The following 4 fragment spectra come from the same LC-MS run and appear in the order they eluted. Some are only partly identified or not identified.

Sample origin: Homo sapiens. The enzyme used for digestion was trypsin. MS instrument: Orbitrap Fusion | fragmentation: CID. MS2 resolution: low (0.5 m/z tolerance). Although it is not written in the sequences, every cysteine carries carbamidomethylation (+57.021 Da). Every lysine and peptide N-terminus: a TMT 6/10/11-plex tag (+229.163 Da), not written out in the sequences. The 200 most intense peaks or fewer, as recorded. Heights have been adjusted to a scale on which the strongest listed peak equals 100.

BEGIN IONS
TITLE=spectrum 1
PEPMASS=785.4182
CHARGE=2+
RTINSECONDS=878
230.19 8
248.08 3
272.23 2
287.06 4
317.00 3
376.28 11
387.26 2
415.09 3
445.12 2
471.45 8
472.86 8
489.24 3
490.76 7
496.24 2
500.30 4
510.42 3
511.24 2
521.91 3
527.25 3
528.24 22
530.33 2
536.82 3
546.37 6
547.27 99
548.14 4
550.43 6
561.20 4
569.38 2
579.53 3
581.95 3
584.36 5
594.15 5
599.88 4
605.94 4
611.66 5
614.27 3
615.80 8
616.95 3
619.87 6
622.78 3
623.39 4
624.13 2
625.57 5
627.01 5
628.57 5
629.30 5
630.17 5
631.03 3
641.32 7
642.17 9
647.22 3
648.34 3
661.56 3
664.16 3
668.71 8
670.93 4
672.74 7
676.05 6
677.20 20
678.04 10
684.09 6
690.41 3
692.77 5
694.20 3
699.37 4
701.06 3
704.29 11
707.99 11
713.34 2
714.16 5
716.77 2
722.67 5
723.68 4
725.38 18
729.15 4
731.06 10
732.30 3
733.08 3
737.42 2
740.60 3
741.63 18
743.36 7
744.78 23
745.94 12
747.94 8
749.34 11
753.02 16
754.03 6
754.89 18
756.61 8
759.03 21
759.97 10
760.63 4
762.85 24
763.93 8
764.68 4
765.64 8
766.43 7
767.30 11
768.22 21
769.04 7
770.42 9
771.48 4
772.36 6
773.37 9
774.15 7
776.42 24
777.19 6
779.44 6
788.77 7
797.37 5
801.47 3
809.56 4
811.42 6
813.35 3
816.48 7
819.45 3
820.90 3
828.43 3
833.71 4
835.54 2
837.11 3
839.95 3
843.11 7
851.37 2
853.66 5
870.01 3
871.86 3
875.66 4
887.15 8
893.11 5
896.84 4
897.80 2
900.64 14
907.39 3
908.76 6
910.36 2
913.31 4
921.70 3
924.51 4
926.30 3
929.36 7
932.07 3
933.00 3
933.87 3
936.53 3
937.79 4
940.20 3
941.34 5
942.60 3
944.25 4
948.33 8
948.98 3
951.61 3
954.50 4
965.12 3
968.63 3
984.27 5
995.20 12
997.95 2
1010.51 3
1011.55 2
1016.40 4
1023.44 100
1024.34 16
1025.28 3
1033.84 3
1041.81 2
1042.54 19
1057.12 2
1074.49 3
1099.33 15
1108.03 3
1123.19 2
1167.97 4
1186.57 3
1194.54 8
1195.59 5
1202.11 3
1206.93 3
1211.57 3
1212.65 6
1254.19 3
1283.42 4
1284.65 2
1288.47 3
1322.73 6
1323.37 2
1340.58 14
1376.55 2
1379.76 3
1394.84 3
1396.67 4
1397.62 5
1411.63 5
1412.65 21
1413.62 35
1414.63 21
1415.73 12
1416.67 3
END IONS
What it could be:
  GPSGP[Oxidation]P[Oxidation]GPDGNK	very likely
Monoisotopic mass: 1568.8200 Da
Intensity explained: 26%
Bond coverage: 9 of 11
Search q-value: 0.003
Peaks accounted for: [(287.06, "b1"), (376.28, "y1"), (471.45, "b3"), (528.24, "b4"), (547.27, "y3"), (548.14, "y3 isotope"), (641.32, "b5"), (642.17, "y11²⁺"), (776.42, "prec-H2O²⁺"), (811.42, "b7"), (816.48, "y6"), (1023.44, "b9"), (1024.34, "b9 isotope"), (1042.54, "y8"), (1099.33, "y9"), (1186.57, "y10"), (1194.54, "b11"), (1195.59, "b11 isotope")]

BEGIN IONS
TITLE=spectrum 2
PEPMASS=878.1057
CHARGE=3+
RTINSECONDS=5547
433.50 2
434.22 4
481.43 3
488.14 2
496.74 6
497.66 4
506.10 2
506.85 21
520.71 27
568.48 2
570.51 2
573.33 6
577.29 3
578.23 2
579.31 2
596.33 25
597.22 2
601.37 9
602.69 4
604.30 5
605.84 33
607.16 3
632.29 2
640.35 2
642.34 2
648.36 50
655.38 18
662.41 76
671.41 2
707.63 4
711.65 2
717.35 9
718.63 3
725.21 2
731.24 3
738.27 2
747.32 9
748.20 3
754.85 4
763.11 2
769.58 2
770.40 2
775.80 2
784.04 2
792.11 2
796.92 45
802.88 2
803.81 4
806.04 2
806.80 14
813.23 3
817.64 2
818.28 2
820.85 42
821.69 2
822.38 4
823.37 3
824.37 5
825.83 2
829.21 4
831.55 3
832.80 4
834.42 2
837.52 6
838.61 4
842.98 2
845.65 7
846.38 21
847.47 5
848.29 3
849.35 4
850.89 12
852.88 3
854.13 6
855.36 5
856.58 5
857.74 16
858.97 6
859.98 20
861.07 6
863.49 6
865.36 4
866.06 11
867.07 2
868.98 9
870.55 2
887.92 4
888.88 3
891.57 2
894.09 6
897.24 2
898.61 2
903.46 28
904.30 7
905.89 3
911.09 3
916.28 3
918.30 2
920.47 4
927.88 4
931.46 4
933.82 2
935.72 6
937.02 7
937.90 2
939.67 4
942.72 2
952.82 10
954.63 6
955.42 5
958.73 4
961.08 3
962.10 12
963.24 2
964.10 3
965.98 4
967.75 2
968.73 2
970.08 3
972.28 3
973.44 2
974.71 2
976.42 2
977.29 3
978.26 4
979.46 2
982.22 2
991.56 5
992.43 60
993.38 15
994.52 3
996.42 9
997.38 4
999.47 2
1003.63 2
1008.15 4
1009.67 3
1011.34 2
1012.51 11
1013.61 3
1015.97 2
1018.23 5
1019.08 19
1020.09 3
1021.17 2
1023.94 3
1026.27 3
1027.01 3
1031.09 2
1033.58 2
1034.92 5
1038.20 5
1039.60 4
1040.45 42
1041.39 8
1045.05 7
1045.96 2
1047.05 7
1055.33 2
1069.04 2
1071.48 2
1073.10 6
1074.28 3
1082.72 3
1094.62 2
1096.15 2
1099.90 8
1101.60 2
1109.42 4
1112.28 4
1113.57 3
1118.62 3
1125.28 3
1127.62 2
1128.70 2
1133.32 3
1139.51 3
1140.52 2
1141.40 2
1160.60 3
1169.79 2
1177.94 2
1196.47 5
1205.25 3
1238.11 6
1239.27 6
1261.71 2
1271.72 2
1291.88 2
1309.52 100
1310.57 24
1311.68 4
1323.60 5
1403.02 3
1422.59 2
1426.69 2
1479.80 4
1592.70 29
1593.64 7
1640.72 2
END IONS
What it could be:
  GFP[Oxidation]GLEGHP[Oxidation]GLP[Oxidation]GFP[Oxidation]GPEGPP[Oxidation]GPR	likely
Peaks accounted for: [(434.22, "b2"), (520.71, "b8²⁺"), (596.33, "y6"), (597.22, "y6 isotope"), (604.30, "b4"), (605.84, "b10²⁺"), (655.38, "y13²⁺"), (662.41, "b11²⁺"), (717.35, "b5"), (725.21, "y7"), (747.32, "b13²⁺"), (796.92, "y16²⁺"), (820.85, "b14²⁺"), (822.38, "y8"), (846.38, "b6"), (847.47, "b6 isotope"), (903.46, "b7"), (904.30, "b7 isotope"), (992.43, "y10"), (993.38, "y10 isotope"), (1012.51, "a8"), (1019.08, "b18²⁺"), (1040.45, "b8"), (1041.39, "b8 isotope"), (1099.90, "y22²⁺"), (1139.51, "y11"), (1140.52, "y11 isotope"), (1196.47, "y12"), (1309.52, "y13"), (1310.57, "y13 isotope"), (1323.60, "b11"), (1422.59, "y14"), (1592.70, "y16"), (1593.64, "y16 isotope"), (1640.72, "b14")]

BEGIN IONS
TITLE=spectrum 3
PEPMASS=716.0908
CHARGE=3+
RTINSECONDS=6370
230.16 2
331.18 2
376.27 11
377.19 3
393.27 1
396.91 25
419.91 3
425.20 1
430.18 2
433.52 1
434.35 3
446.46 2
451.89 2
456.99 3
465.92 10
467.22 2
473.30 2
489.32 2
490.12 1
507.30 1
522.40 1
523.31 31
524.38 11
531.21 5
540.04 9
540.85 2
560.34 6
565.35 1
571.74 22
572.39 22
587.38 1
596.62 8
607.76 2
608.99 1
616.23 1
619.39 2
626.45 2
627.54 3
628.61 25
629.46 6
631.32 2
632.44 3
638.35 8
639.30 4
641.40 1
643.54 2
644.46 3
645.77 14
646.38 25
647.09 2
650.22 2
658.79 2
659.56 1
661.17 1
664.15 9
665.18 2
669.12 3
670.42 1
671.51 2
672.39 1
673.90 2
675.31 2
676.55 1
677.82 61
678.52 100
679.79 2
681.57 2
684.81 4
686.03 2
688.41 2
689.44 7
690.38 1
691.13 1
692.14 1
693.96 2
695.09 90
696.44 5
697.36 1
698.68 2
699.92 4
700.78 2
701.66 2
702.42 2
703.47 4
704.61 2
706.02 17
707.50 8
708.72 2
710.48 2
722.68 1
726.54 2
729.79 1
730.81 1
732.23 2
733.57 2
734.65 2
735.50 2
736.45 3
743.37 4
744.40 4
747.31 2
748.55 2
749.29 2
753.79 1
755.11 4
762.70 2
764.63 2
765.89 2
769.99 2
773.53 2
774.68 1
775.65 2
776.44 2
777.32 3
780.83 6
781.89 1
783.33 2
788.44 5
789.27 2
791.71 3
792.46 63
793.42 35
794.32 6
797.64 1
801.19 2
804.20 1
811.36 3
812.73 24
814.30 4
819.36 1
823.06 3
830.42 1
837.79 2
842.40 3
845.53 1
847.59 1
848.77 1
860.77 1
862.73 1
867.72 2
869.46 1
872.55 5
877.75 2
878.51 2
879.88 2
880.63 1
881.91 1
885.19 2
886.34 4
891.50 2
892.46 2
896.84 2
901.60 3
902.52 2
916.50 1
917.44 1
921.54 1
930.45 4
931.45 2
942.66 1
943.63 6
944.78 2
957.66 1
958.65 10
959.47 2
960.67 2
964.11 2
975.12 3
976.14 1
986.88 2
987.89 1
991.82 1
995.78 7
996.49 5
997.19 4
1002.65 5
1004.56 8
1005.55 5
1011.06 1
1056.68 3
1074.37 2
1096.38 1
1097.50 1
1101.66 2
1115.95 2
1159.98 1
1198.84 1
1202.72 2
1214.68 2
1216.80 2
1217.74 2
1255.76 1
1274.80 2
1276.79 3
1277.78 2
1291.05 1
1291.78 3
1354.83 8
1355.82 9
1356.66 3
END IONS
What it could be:
  M[Oxidation]KPVPDLVPGN[Deamidated]FK	very likely
Monoisotopic mass: 2145.2476 Da
Intensity explained: 34%
Bond coverage: 8 of 12
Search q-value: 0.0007
Peaks accounted for: [(376.27, "y1"), (396.91, "y5²⁺"), (465.92, "b4²⁺"), (523.31, "y2"), (524.38, "y2 isotope"), (560.34, "y8²⁺"), (571.74, "b6²⁺"), (628.61, "b7²⁺"), (638.35, "y3"), (639.30, "y3 isotope"), (677.82, "b8²⁺"), (792.46, "y5"), (793.42, "y5 isotope"), (812.73, "b11²⁺"), (891.50, "y6"), (1004.56, "y7"), (1005.55, "y7 isotope"), (1354.83, "b8")]

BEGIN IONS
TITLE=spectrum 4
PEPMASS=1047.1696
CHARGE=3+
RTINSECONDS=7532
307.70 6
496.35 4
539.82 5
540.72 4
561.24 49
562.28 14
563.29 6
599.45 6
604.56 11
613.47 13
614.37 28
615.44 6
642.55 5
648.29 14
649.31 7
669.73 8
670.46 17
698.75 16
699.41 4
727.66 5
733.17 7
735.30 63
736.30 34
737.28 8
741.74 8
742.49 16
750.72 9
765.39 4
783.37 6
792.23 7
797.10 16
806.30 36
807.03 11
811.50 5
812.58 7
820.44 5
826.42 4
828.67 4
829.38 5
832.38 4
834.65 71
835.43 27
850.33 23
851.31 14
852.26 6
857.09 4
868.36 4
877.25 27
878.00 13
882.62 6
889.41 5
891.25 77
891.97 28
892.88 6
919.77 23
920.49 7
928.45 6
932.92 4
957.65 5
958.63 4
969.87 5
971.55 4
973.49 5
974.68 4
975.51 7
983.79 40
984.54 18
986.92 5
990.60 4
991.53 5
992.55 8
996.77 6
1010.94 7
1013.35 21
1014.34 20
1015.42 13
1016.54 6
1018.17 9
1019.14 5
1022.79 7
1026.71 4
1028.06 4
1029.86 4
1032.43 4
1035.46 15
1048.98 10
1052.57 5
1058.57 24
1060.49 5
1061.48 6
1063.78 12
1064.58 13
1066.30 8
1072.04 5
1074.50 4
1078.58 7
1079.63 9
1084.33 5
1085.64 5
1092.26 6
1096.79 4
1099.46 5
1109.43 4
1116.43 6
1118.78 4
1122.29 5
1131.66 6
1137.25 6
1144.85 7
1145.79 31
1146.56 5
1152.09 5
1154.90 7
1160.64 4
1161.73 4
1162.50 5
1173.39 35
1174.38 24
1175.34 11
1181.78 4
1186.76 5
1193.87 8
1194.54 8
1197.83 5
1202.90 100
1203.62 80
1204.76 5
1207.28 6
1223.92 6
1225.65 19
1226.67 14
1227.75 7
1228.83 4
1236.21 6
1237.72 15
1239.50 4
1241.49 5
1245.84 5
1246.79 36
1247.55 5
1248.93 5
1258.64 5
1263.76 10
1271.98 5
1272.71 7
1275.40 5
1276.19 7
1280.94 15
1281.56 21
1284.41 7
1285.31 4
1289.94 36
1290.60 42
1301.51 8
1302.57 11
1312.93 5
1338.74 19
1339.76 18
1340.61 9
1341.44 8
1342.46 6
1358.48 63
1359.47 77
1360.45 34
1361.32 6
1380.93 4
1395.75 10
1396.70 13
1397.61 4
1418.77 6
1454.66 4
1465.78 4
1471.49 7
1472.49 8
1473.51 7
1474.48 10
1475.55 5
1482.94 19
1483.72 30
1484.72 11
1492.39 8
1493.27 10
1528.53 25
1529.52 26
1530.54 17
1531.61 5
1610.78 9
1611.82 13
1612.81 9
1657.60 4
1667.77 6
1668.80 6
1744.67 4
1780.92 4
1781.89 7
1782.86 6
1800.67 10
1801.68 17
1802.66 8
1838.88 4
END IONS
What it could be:
  RLDLTYSFLGSQGIGQCYDSSPCER with an M+1 precursor	toss-up
  RLDLTYSFLGSQ[Deamidated]GIGQCYDSSPCER	long shot
  R[Deamidated]LDLTYSFLGSQGIGQCYDSSPCER	long shot
Peaks accounted for, taking the likeliest candidate: [(561.24, "y4"), (562.28, "y4 isotope"), (613.47, "b8²⁺"), (614.37, "b3"), (615.44, "b3 isotope"), (648.29, "y5"), (649.31, "y5 isotope"), (735.30, "y6"), (797.10, "b12-H2O²⁺"), (806.30, "b12²⁺"), (811.50, "b5-NH3"), (834.65, "b13²⁺"), (850.33, "y7"), (851.31, "y7 isotope"), (891.25, "b14²⁺"), (891.97, "y16-H2O²⁺"), (919.77, "b15²⁺"), (983.79, "b16²⁺"), (991.53, "b6"), (1013.35, "y8"), (1063.78, "b17²⁺"), (1074.50, "y19²⁺"), (1078.58, "b7"), (1173.39, "y9"), (1174.38, "y9 isotope"), (1202.90, "b19²⁺"), (1225.65, "b8"), (1226.67, "b8 isotope"), (1289.94, "b21²⁺"), (1301.51, "y10"), (1338.74, "b9"), (1339.76, "b9 isotope"), (1358.48, "y11"), (1395.75, "b10"), (1465.78, "b11-NH3"), (1471.49, "y12"), (1482.94, "b24²⁺ or b11"), (1528.53, "y13"), (1529.52, "y13 isotope"), (1610.78, "b12"), (1780.92, "b14"), (1800.67, "y16")]